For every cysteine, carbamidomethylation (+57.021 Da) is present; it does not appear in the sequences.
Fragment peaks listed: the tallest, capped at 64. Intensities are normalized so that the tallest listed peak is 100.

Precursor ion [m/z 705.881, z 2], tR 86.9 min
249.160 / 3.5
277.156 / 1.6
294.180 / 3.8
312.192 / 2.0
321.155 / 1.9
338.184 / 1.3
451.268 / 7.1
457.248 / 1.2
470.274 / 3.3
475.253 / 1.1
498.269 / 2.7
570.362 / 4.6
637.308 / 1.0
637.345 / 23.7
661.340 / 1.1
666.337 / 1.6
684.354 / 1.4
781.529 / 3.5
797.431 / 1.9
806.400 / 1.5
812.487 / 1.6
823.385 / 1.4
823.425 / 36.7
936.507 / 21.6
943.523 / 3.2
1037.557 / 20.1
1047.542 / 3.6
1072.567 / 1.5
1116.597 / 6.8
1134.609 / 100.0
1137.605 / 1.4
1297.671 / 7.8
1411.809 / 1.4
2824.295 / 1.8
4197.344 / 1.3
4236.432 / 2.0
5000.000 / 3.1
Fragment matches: y2 (338.184), y3 (451.268), y4 (637.345), y5 (823.425), y6 (936.507), y7 (1037.557), y8 (1134.609), y9 (1297.671), b2 (277.156), b4 (475.253), y2-NH3 (321.155), y5-NH3 (806.400), y8-H2O (1116.597), b4-H2O (457.248), a2 (249.160), int PTL-H2O (294.180), int PTL (312.192), int PTLW (498.269), int PTLWW (684.354), int PTLWWL (797.431)
Best candidate: IYPTLWWLYR
Conf.: 0.99
Alternatives: none found
Modified residues: none
Explained intensity: 87%
Cleavages seen: 8 of 9
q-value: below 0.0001
Precursor neutral mass: 1409.747 Da

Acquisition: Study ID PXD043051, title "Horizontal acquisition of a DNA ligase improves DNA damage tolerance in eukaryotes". The sample was sourced from Adineta vaga. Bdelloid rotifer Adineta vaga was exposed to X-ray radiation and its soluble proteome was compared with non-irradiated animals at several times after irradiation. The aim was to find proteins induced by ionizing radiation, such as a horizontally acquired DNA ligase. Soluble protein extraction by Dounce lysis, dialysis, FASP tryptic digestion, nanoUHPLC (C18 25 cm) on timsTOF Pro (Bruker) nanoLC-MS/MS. Recorded for this sample: material: whole animal soluble protein extract. The digesting enzyme was trypsin. Analysis was carried out on timsTOF Pro.